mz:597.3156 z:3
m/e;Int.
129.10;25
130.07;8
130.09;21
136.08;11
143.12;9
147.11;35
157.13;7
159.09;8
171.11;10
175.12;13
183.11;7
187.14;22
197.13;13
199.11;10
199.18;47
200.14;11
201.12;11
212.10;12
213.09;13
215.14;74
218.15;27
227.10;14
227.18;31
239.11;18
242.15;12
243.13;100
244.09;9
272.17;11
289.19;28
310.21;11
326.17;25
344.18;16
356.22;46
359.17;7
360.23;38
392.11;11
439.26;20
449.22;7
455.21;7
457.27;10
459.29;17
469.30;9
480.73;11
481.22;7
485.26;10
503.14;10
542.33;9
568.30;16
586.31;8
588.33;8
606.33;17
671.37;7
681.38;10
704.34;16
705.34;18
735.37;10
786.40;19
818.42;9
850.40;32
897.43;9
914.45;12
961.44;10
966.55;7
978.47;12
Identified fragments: y1 = 147.11; y2 = 218.15; y3 = 289.19; y4 = 360.23; y5 = 459.29; y6 = 606.33; y7 = 735.37; y8 = 850.40; b2 = 243.13; b3 = 356.22; b4 = 469.30; y1-18 = 129.10; y1-17 = 130.09; y2-18 = 200.14; y2-17 = 201.12; y6-64 = 542.33; y7-64 = 671.37; y8-64 = 786.40; y9-64 = 914.45; y9-18(2+) = 480.73; y9-17(2+) = 481.22; b6-18 = 681.38; a2 = 215.14; internal-VA-28 = 143.12; internal-VA = 171.11; internal-IL-28 = 199.18; internal-IL = 227.18; internal-LQ = 242.15; internal-QD = 244.09; internal-LET-18 = 326.17; internal-LET = 344.18; internal-DEM(ox) = 392.11; internal-ILET = 457.27; internal-EILE = 485.26
Likeliest peptide: LEILETLQDEM(ox)VAAAK
Reliability: 99%
Modified residues: oxidation on M11; Monoisotopic mass: 1788.9179 Da; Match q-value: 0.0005; Order not shown by the fragments: L1-E2, E5-Q8

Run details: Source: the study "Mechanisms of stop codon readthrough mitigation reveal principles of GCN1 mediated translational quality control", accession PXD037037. Species listed for the study: Caenorhabditis elegans and Homo sapiens. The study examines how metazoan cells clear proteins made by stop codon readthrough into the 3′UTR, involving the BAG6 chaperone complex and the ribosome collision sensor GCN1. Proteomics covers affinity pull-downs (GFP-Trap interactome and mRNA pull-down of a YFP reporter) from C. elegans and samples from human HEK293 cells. The protease used was trypsin. Instrument: Q Exactive HF; fragmentation: HCD.